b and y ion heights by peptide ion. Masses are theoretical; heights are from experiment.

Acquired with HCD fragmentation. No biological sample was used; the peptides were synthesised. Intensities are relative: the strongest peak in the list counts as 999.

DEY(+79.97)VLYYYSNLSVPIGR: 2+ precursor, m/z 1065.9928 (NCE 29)
232.140	80	y2
442.277	999	y4
488.106	390	b3
541.346	110	y5
587.175	360	b4
628.378	150	y6
700.259	180	b5
741.462	30	y7
863.322	160	b6
942.537	210	y9
1026.386	70	b7
1105.600	330	y10
1268.663	450	y11
1431.727	370	y12
1544.811	110	y13

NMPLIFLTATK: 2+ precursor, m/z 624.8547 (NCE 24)
246.091	200	b2
343.143	20	b3
420.245	20	y4
502.313	999	y9 2+
533.329	20	y5
567.833	40	y10 2+
680.398	100	y6
793.482	120	y7
906.566	50	y8
1003.619	829	y9

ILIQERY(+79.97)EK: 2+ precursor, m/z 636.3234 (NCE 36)
147.113	180	y1
227.175	949	b2
276.155	30	y2
340.259	40	b3
466.697	150	y6 2+
519.185	50	y3
523.239	739	y7 2+
579.781	599	y8 2+
675.286	230	y4
753.462	30	b6
804.329	240	y5
932.387	190	y6
996.491	20	b7
1045.471	999	y7
1125.534	70	b8
1158.555	230	y8

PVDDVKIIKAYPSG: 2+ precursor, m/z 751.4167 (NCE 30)
163.071	30	y2
197.128	40	b2
260.124	999	y3
312.155	180	b3
423.187	140	y4
427.182	360	b4
488.795	20	y9 2+
526.251	200	b5
538.329	30	y10 2+
540.327	30	b10 2+
595.843	70	y11 2+
621.858	50	b11 2+
622.320	100	y6
654.346	40	b6
670.385	20	b12 2+
713.901	20	b13 2+
735.404	100	y7
767.430	110	b7
848.488	120	y8
880.514	80	b8
976.583	160	y9
1008.609	20	b9
1075.651	60	y10
1079.646	70	b10
1190.678	70	y11
1242.709	190	b11

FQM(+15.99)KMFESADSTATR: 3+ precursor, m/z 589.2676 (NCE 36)
175.119	290	y1
276.134	440	b2
276.167	90	y2
347.204	240	y3
423.170	90	b3
448.251	280	y4
535.283	999	y5
551.265	30	b4
650.310	899	y6
682.305	110	b5
721.348	370	y7
808.380	639	y8
937.422	200	y9
1084.491	180	y10
1215.531	100	y11

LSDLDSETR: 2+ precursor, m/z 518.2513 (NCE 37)
175.119	210	y1
201.123	500	b2
276.167	629	y2
316.150	310	b3
405.209	60	y3
492.241	999	y4
607.268	739	y5
720.352	589	y6
835.379	709	y7
922.411	799	y8

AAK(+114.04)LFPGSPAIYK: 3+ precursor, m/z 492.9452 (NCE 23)
143.081	20	b2
147.113	20	y1
296.179	140	y5 2+
310.176	30	y2
323.190	70	b5 2+
339.695	30	y6 2+
371.716	40	b6 2+
385.219	30	b3
400.227	20	b7 2+
416.732	999	y8 2+
423.260	10	y3
443.743	30	b8 2+
490.266	50	y9 2+
494.297	20	y4
498.303	170	b4
584.330	10	b11 2+
591.350	240	y5
645.372	529	b5
667.877	30	y11 2+
678.382	80	y6
735.404	240	y7
799.446	50	b7
832.456	400	y8
886.478	30	b8

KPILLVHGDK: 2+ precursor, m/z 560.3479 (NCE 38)
147.113	270	y1
226.155	190	b2
262.140	150	y2
319.161	420	y3
339.239	130	b3
452.323	80	b4
456.220	999	y4
496.300	80	y9 2+
555.289	420	y5
565.407	60	b5
664.476	70	b6
668.373	370	y6
781.457	699	y7
894.541	330	y8
973.583	30	b9
991.594	549	y9

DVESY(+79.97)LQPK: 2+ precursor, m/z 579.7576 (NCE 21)
147.113	20	y1
215.103	779	b2
244.166	420	y2
344.145	320	b3
372.224	100	y3
408.189	30	y6 2+
431.177	70	b4
472.710	999	y7 2+
485.308	140	y4
522.244	70	y8 2+
674.207	70	b5
728.338	170	y5
787.291	80	b6
815.370	809	y6
915.350	160	b7
944.412	789	y7

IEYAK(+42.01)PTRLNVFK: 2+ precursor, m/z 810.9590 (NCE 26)
147.113	280	y1
243.134	310	b2
294.181	380	y2
406.197	90	b3
477.234	60	b4
572.846	80	y9 2+
608.364	190	y10 2+
614.838	80	b10 2+
647.340	290	b5
664.372	210	b11 2+
689.896	979	y11 2+
754.417	300	y12 2+
974.578	999	y8
1144.684	180	y9
1215.721	140	y10
1228.668	70	b10
1327.737	440	b11
1378.784	90	y11
1474.805	200	b12

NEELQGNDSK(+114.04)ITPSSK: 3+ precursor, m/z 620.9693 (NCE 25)
147.113	20	y1
234.145	40	y2
244.093	629	b2
316.684	10	y6 2+
321.177	30	y3
373.135	360	b3
418.230	679	y4
437.753	90	y7 2+
481.269	150	y8 2+
486.219	130	b4
519.277	519	y5
538.783	70	y9 2+
595.804	60	y10 2+
614.278	80	b5
624.315	599	y11 2+
632.361	400	y6
671.815	20	b11 2+
688.344	400	y12 2+
722.339	20	b12 2+
744.886	769	y13 2+
785.342	10	b7
809.408	999	y14 2+
814.382	10	b14 2+
873.929	100	y15 2+
900.369	30	b8
961.531	60	y8
987.401	20	b9
1076.558	40	y9
1190.601	20	y10
1229.539	20	b10
1247.623	110	y11

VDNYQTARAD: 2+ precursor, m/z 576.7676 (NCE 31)
205.082	40	y2
215.103	390	b2
329.146	420	b3
361.183	160	y3
412.698	30	y7 2+
432.220	290	y4
469.720	30	y8 2+
474.730	40	b8 2+
492.209	130	b4
533.268	999	y5
661.326	899	y6
824.390	440	y7
938.433	470	y8
948.453	30	b8
1053.460	460	y9